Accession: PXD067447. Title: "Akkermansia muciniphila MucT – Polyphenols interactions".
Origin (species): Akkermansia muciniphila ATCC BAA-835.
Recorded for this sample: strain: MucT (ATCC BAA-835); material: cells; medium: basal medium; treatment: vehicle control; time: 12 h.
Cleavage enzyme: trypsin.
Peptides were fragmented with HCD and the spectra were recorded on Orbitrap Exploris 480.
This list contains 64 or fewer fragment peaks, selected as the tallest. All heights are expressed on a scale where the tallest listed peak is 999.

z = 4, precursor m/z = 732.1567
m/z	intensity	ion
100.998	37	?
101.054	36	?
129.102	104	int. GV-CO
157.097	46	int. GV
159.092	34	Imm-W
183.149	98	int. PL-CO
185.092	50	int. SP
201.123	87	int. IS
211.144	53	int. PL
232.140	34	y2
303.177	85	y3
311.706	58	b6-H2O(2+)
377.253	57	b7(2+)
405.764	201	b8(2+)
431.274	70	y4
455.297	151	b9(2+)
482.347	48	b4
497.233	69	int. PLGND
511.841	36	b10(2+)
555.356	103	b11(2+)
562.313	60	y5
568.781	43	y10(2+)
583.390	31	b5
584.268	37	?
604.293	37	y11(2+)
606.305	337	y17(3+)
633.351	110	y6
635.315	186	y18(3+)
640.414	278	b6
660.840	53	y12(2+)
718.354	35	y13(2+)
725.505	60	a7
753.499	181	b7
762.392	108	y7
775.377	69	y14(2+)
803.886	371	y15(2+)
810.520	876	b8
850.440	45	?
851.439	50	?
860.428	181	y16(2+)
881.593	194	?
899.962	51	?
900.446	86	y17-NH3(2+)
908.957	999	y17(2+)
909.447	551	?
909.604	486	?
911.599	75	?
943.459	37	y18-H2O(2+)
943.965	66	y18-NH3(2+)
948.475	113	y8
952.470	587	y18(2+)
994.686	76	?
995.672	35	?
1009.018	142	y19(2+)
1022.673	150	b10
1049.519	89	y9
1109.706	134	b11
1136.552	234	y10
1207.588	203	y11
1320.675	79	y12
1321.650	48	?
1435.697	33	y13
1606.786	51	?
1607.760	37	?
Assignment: RIVITGIGVISPLGNDLASTWEAMKAGR
P(correct): 99%
Modifications: none | Chemical formula: C129H217N37O38S | Cleavages seen: 23 of 27 | Organism: Akkermansia muciniphila | Precursor neutral mass: 2924.598 Da | Residues whose order the peaks leave open: R1-I4, G27-R28